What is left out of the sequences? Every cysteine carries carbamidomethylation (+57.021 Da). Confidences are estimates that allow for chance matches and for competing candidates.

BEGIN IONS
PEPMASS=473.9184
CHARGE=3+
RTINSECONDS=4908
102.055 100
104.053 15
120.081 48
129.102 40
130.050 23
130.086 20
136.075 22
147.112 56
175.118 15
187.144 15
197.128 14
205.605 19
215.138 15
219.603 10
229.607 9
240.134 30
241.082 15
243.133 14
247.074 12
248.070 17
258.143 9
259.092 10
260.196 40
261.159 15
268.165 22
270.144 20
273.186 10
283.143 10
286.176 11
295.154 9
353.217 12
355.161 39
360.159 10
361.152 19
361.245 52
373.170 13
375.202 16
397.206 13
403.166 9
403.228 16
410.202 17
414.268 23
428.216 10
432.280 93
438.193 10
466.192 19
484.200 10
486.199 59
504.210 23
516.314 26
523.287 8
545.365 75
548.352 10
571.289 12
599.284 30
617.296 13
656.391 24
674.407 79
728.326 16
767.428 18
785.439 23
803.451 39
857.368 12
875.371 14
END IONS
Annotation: 102.055 -> a1, 104.053 -> imm. M, 129.102 -> y1-H2O, 130.086 -> y1-NH3, 147.112 -> y1, 187.144 -> TL-CO internal, 197.128 -> TL-H2O internal, 215.138 -> TL internal, 240.134 -> b2-H2O, 241.082 -> EE-H2O internal, 243.133 -> LE internal, 247.074 -> DM internal, 258.143 -> b2, 259.092 -> EE internal, 260.196 -> y2, 268.165 -> LAT-H2O internal, 273.186 -> y5++, 286.176 -> LAT internal, 355.161 -> b3-H2O, 360.159 -> DML internal, 361.245 -> y3, 373.170 -> b3, 414.268 -> y4-H2O, 432.280 -> y4, 438.193 -> b7++, 486.199 -> b4-H2O, 504.210 -> b4, 545.365 -> y5, 599.284 -> b5-H2O, 617.296 -> b5, 656.391 -> y6-H2O, 674.407 -> y6, 728.326 -> b6-H2O, 785.439 -> y7-H2O, 803.451 -> y7, 857.368 -> b7-H2O
Shortlist:
- EKDMLEELATLK (99%)
Error: +0.5 ppm | Backbone bonds with an ion: 10 of 11 | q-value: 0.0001 | Observed mass: 1418.733 Da | Order not fixed by the main ion series: E1-K2

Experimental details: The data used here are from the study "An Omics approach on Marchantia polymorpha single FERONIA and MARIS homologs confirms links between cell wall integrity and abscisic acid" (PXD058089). Organism(s): Marchantia polymorpha. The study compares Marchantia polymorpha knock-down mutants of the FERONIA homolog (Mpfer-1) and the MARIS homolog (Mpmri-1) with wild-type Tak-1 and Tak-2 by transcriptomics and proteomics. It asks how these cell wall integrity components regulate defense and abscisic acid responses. The sample: run type: fraction series; material: thallus with rhizoids; pooled conditions: Tak-1, Tak-2, Mpfer-1, Mpmri-1; extract: strong cation exchange fractionation; fraction: SCX fraction 7. Protease for the digest: trypsin. Instrument: Q Exactive Plus, HCD.